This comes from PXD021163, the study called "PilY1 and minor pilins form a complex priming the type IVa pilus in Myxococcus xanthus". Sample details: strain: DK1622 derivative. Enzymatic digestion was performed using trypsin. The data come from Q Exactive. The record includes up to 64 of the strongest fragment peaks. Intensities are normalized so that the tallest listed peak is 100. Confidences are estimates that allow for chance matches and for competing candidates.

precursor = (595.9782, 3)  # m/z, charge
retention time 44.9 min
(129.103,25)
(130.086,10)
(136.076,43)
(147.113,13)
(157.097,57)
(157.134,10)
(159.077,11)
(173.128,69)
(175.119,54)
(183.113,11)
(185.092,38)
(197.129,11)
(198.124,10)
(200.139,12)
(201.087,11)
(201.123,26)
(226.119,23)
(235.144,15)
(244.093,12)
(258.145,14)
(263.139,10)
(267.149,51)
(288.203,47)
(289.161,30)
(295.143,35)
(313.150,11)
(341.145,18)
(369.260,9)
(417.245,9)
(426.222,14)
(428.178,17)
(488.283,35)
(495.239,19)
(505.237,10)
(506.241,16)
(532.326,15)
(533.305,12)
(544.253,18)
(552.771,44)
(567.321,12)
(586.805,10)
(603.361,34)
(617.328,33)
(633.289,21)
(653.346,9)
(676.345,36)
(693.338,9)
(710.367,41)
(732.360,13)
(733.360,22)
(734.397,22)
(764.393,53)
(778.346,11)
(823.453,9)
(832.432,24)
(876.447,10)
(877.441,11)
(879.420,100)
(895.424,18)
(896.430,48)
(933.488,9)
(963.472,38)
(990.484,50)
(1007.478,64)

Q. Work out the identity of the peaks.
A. imm Y (136.076) | y1 (175.119) | y2 (289.161) | b3 (369.260) | y3 (426.222) | b4 (532.326) | b5 (603.361) | y5 (653.346) | y6-17 (693.338) | y6 (710.367) | b6 (734.397) | y7 (823.453) | b8 (963.472)

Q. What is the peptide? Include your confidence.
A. RVLYAMNDLGNLHNR - high

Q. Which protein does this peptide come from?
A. DNA gyrase subunit A (gyrA, Q1DE91), residues 63 to 77.

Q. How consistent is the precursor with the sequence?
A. Calculated m/z: 595.9774; error: +1.3 ppm.

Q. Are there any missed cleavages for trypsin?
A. The peptide has 1, after R1.